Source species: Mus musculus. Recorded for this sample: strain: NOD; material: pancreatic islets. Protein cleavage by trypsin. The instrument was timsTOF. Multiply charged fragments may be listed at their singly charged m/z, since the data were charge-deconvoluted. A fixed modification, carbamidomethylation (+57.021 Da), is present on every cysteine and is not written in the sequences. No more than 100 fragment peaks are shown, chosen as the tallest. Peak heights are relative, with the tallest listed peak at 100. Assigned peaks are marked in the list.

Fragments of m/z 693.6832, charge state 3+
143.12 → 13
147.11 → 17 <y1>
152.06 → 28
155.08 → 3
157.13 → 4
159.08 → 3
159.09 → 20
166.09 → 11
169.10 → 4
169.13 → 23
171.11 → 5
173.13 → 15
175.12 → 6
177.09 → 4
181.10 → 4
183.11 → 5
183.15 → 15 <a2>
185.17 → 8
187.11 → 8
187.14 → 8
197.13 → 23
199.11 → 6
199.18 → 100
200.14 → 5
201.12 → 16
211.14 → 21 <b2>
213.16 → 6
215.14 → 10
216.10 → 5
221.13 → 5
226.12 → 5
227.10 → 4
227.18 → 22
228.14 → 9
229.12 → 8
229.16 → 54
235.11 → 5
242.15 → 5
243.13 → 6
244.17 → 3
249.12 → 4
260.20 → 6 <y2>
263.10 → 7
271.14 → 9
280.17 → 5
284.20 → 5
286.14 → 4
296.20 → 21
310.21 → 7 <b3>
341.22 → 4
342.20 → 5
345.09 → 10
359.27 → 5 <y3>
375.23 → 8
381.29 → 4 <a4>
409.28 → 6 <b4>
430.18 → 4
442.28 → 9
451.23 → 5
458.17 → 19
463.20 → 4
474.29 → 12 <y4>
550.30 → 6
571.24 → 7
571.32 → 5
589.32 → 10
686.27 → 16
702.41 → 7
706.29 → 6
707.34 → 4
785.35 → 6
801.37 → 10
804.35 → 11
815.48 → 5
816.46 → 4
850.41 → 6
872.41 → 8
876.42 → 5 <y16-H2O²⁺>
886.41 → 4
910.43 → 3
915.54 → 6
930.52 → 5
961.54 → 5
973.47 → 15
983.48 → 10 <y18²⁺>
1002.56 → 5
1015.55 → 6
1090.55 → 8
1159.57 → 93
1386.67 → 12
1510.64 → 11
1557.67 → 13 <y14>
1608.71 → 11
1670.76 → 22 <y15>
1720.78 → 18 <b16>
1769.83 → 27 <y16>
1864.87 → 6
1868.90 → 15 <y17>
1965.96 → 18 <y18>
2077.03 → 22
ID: LPVVIGGLLDVDCSEDVIK and a calcium ion in place of two protons (+37.947 Da), position not fixed by the fragments (90%)
Observed mass: 2078.028 Da